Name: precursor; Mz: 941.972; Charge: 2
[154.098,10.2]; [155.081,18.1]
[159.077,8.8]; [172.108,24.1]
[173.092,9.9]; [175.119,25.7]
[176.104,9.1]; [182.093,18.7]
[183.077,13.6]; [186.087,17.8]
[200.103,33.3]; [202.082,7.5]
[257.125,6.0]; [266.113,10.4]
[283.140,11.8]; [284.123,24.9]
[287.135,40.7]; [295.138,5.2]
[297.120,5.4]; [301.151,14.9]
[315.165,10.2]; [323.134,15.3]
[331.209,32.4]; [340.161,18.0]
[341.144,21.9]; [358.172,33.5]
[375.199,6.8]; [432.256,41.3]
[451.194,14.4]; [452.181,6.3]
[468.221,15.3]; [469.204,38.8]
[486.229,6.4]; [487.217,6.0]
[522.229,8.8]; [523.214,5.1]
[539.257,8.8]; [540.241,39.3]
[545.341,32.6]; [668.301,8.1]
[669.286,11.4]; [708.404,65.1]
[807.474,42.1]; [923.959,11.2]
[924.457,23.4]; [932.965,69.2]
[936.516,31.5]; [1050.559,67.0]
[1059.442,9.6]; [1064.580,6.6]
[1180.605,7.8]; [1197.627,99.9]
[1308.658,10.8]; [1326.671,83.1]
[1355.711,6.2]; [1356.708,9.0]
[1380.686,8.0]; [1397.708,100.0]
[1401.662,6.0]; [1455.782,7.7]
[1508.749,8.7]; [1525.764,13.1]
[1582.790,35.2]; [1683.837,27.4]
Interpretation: QATGQAEFNEVYLTGVR (very high)
PTMs: none
Share of listed intensity explained: 87%
Bonds covered: 14 of 16
From protein: Acyl-CoA dehydrogenase (FRAAL0378, Q0RTP4)
Protein positions: 176-192
Measured neutral mass: 1881.929 Da
Fragment ions: int(AT-H2O) at 155.08, int(TG) at 159.08, a2 at 172.11, int(AT) at 173.09, y1 at 175.12, b2-H2O at 182.09, b2-NH3 at 183.08, int(GQ) at 186.09, b2 at 200.10, int(GQA) at 257.13, b3-H2O at 283.14, b3-NH3 at 284.12, int(TGQ) at 287.14, b3 at 301.15, y3 at 331.21, b4-H2O at 340.16, b4-NH3 at 341.14, b4 at 358.17, y4 at 432.26, b5-H2O at 468.22, b5-NH3 at 469.20, b5 at 486.23, b6-H2O at 539.26, b6-NH3 at 540.24, y5 at 545.34, b7-H2O at 668.30, b7-NH3 at 669.29, y6 at 708.40, y7 at 807.47, prec-H2O++ at 932.97, y8 at 936.52, y9 at 1050.56, b10-NH3 at 1059.44, y10-NH3 at 1180.61, y10 at 1197.63, y11-H2O at 1308.66, y11 at 1326.67, y12-NH3 at 1380.69, y12 at 1397.71, y13-NH3 at 1508.75, y13 at 1525.76, y14 at 1582.79, y15 at 1683.84

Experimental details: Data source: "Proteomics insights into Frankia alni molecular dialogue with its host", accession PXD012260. The sample comes from Frankia alni ACN14a. Experimental condition: strain: ACN14a. enzyme=trypsin. Spectra from Q Exactive.